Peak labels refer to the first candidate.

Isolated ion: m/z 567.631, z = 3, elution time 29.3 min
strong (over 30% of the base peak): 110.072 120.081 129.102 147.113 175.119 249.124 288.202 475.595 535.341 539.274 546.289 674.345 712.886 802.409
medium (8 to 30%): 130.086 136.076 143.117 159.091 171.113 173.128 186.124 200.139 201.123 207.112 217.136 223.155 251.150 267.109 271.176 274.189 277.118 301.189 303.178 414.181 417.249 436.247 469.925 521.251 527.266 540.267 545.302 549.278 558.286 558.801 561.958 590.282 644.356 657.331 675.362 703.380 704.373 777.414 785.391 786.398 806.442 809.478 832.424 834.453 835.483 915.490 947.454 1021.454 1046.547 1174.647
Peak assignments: 110.072 Imm-H, 120.081 Imm-F, 175.119 y1, 223.155 internal-HL-28, 249.124 a2, 251.150 internal-HL, 267.109 internal-EH, 271.176 y2-17, 277.118 b2, 288.202 y2, 414.181 b3, 417.249 y3, 475.595 y11^3, 527.266 b4, 546.289 y4, 561.958 parent-17^3, 644.356 y10^2, 657.331 y5-17, 674.345 y5, 704.373 y11-17^2, 712.886 y11^2, 777.414 y12^2, 785.391 y6-17, 786.398 b6, 802.409 y6, 915.490 y7, 1046.547 y8, 1174.647 y9
Possible peptides:
1) FEHLKMIQQEEIR	99%
Modified residues: none | Calculated mass: 1699.8716 Da | Share of listed intensity explained: 52% | Residues the ladder does not order: none

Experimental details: Recorded for this sample: run type: standard. Frag. method: HCD. The sample consists of synthetic peptides.